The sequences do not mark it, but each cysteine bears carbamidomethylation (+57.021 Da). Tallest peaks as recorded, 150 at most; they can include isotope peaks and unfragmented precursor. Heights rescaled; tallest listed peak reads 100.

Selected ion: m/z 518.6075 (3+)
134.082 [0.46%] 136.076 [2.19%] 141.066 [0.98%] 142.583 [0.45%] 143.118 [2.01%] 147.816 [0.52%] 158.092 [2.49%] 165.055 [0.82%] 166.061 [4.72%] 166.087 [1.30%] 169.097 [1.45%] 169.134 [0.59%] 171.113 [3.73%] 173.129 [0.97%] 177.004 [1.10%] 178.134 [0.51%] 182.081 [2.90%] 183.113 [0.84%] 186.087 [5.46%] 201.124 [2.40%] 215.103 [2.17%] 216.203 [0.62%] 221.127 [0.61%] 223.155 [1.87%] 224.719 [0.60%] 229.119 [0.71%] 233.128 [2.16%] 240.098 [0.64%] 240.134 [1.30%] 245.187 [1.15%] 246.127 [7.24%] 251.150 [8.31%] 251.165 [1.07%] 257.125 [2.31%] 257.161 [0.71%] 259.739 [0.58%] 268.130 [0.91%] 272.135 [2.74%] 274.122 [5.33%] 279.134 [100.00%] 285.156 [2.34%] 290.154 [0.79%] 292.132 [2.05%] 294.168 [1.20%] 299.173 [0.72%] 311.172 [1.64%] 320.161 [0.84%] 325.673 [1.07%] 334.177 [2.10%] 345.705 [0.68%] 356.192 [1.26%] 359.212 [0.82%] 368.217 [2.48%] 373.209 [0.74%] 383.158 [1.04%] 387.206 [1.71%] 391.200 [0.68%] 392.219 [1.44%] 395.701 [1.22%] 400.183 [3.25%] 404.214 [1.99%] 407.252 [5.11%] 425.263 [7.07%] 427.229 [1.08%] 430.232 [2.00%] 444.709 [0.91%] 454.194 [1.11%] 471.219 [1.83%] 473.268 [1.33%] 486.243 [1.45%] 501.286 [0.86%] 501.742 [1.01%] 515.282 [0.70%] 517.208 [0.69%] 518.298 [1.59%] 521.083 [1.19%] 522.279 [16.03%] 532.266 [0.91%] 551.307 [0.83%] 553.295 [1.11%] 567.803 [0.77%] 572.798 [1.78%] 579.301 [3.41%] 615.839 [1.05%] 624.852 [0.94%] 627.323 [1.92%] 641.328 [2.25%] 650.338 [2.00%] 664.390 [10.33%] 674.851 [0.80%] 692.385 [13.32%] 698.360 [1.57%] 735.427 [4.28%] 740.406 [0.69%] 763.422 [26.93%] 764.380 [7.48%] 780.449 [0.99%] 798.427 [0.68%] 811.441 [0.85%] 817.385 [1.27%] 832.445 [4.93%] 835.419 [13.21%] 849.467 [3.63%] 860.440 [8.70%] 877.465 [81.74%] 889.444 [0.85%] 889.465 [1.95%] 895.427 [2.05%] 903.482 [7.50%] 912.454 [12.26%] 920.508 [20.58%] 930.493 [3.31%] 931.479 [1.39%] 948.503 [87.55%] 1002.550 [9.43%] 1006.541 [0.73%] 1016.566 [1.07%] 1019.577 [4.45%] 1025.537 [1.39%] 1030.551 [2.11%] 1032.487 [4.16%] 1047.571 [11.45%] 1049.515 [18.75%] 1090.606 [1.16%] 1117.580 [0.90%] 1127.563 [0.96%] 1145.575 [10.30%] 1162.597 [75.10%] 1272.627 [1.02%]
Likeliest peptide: IHRN[+0.9840]GLANAVDLPY [very likely]
Modifications: deamidation on N4
Elemental formula: C69H108N20O21
Calculated mass: 1552.7998 Da
Bonds covered: 12 of 13
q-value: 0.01
From protein: Pept_C1 domain-containing protein (CELE_R07E3.1, Q21810)
Location: 260-273
Observed mass: 1552.801 Da
Order not shown by the fragments: I1-H2
Assignments: Imm-Y 136.076 | internal-GL-CO 143.118 | internal-AN-CO 158.092 | internal-GL 171.113 | y1 182.081 | internal-AN 186.087 | internal-DL-CO 201.124 | internal-VD 215.103 | a2 223.155 | internal-DL 229.119 | b2 251.150 | internal-ANA 257.125 | internal-RN[+0.9840] 272.135 | y2 279.134 | internal-NAV 285.156 | b5^2 290.154 | internal-HR 294.168 | internal-LAN 299.173 | internal-GLAN 356.192 | b7-H2O^2 373.209 | y3 392.219 | internal-NAVD 400.183 | b3 407.252 | b8-H2O^2 430.232 | b10-H2O^2 515.282 | b4 522.279 | a5 551.307 | b11-H2O^2 572.798 | b5 579.301 | a6 664.390 | b6 692.385 | a7 735.427 | b7 763.422 | a8 849.467 | b8-NH3 860.440 | b8 877.465 | a9 920.508 | b9-H2O 930.493 | b9-NH3 931.479 | b9 948.503 | a10 1019.577 | b10-NH3 1030.551 | b10 1047.571 | b11-NH3 1145.575 | b11 1162.597

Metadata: Sample: Caenorhabditis elegans. Sample conditions: strain: syp-4::ha(ie29); gfp::cosa-1(meIs8); genotype: HA-tagged SYP-4, GFP-tagged COSA-1; material: meiotic nuclei from germline; time: young adult (48 hours after L1); medium: peptone-enriched nematode growth medium with E. coli OP50; treatment: bait: anti-HA antibody (SYP-4::HA); extract: anti-HA immunoprecipitation, in-gel digestion. Enzyme: chymotrypsin.